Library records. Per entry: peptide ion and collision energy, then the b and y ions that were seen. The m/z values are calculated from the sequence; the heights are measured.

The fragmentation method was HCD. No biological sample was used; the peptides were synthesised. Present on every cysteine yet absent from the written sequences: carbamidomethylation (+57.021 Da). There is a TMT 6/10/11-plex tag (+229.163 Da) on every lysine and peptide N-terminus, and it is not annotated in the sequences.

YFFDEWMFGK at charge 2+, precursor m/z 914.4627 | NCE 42
-----
[376.276,280] y1
[393.234,999] b1
[433.297,519] y2
[540.302,509] b2
[580.366,480] y3
[687.370,140] b3
[711.406,310] y4
[802.397,899] b4
[897.485,130] y5
[931.440,490] b5
[1026.528,100] y6
[1117.519,150] b6
[1141.555,40] y7
[1248.560,40] b7
[1288.623,40] y8
[1435.692,30] y9
-----

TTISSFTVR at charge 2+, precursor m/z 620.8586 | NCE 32
-----
[175.119,999] y1
[274.187,90] y2
[331.218,310] b1
[375.235,50] y3
[432.266,250] b2
[522.303,50] y4
[545.350,260] b3
[609.336,120] y5
[632.382,330] b4
[696.367,350] y6
[719.414,569] b5
[809.452,260] y7
[866.482,529] b6
[910.499,669] y8
[967.530,759] b7
[1066.598,280] b8
-----

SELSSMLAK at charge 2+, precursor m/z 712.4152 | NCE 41
-----
[317.202,410] b1
[376.276,559] y1
[446.245,999] b2
[447.313,460] y2
[559.329,370] b3
[560.397,250] y3
[646.361,420] b4
[691.437,140] y4
[733.393,659] b5
[778.469,150] y5
[864.433,460] b6
[865.501,200] y6
[977.518,260] b7
[978.586,110] y7
[1048.555,100] b8
[1107.628,50] y8
-----

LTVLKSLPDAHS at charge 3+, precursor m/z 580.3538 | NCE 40
-----
[243.109,170] y2
[314.146,80] y3
[343.254,100] b1
[444.302,80] b2
[507.360,180] b5²⁺
[526.226,50] y5
[543.370,100] b3
[550.876,410] b6²⁺
[607.418,410] b7²⁺
[656.454,60] b4
[713.458,999] b9²⁺
[748.976,150] b10²⁺
-----